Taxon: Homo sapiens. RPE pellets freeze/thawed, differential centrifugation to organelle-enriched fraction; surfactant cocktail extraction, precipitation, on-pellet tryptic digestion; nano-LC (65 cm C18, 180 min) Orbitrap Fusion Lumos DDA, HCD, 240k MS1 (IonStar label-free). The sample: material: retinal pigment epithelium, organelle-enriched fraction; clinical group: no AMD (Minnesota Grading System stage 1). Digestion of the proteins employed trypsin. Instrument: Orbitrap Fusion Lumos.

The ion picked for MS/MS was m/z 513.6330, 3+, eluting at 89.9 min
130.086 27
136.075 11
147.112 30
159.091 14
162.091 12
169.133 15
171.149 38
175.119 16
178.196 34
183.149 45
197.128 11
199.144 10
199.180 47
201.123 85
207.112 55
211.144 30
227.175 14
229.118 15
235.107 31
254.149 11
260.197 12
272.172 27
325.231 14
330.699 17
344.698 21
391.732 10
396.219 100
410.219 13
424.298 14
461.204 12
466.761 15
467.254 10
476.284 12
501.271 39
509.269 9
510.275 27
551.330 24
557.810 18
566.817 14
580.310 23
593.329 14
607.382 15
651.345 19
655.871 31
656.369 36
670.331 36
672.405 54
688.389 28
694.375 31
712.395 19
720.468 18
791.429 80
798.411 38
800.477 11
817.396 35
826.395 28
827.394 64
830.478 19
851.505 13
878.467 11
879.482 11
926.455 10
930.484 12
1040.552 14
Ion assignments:
147.112  y1
260.197  y2
607.382  y5
720.468  y6
851.505  y7
551.330  b5
688.389  b6
344.698  b6^2
410.219  b7^2
466.761  b8^2
510.275  b9^2
566.817  b10^2
130.086  y1-17
501.271  b9-18^2
557.810  b10-18^2
Proposed peptides: {"RPPLSHMISLFIK": 0.99}
Molecular formula: C72H119N19O16S
Calculated monoisotopic mass: 1537.8803 Da
Mass error: -2.0 ppm
Cleavages seen: 8 of 12
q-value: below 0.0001
Taxon: Homo sapiens
Observed mass: 1537.877 Da
Residues the ladder does not order: R1-S5